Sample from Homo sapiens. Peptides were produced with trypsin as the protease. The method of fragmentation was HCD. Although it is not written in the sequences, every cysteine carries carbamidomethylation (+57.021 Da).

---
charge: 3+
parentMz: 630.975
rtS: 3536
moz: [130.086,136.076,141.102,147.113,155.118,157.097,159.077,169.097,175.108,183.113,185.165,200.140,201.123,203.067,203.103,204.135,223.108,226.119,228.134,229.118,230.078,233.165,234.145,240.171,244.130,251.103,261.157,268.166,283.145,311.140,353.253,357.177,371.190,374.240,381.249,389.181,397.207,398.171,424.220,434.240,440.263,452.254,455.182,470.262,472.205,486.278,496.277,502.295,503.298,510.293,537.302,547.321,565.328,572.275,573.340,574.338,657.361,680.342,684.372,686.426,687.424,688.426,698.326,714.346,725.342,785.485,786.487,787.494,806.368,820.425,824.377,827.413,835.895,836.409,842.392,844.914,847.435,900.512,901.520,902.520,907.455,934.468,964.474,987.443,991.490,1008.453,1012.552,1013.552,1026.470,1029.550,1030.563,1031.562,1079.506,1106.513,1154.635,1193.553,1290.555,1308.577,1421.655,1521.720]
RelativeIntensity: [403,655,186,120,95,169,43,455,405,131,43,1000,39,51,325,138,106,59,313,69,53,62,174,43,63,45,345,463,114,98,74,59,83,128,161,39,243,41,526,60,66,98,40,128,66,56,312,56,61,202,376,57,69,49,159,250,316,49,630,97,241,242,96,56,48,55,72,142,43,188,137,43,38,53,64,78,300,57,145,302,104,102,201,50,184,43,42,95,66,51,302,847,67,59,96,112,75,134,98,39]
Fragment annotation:
y1-NH3	130.086
imm. Y	136.076
y1	147.113
a2	175.108
b2	203.103
y2-NH3	244.130
y2	261.157
int(PAV)	268.166
b4	371.190
int(PAVL)	381.249
int(SYF)	398.171
y3	424.220
b5-H2O	452.254
b5	470.262
int(PAVLD)	496.277
y4	537.302
y5	684.372
y15++	844.914
y6	847.435
y7	934.468
y8	991.490
b11-H2O	1026.470
y9	1106.513
y10	1193.553
y11-H2O	1290.555
y11	1308.577
y12	1421.655
Plausible peptides:
* TTPAVLDSDGSYFLYNK [0.99]
Mods: none
Calculated monoisotopic mass: 1889.9047 Da
Intensity explained: 40%
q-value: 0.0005
Precursor neutral mass: 1889.903 Da
Stretches of unproven order: P3-A4